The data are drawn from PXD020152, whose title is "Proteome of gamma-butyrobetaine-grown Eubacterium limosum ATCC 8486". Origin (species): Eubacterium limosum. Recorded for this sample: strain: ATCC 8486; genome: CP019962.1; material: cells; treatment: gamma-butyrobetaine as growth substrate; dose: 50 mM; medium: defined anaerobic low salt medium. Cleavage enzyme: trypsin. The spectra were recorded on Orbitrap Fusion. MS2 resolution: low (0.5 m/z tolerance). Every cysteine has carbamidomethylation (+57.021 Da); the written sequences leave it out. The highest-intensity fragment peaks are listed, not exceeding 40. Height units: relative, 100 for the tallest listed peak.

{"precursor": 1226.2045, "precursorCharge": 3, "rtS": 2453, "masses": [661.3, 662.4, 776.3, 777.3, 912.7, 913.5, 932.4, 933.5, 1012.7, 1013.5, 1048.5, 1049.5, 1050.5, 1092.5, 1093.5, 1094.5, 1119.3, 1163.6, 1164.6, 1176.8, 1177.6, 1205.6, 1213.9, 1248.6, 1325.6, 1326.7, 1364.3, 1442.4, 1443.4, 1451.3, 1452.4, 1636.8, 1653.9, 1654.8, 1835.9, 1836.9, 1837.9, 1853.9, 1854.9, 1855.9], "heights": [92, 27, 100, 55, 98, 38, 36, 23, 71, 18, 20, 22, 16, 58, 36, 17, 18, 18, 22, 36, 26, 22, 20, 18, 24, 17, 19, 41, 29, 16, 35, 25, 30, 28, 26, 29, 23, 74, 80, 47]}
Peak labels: 661.3 y5 | 776.3 y6 | 932.4 y8 | 1092.5 y9 | 1205.6 y10 | 912.7 y15++ | 1012.7 y17++ | 1119.3 y19++ | 1176.8 y20++ | 1049.5 b9 | 1325.6 b11 | 1653.9 b14 | 1853.9 b16 | 1451.3 b25++ | 1636.8 b14-NH3 | 1835.9 b16-H2O | 1364.3 b23-H2O++ | 1442.4 b25-H2O++ | 662.4 y5 M+1 | 777.3 y6 M+1 | 933.5 y8 M+1 | 1050.5 b9 M+1 | 1093.5 y9 M+1 | 1326.7 b11 M+1 | 1654.8 b14 M+1 | 1836.9 b16-H2O M+1 | 1854.9 b16 M+1
Top candidate: TENFDALEEYLNTITVEECAEICGVDPEEMR - 90%
Elemental formula: C154H238N38O60S3
Error: +0.4 ppm
Share of listed intensity explained: 77%
Bond coverage: 10 of 30
Order not shown by the fragments: T1-E9, Y10-L11, T13-I14, T15-V16, E17-E21, G24-V25, P27-R31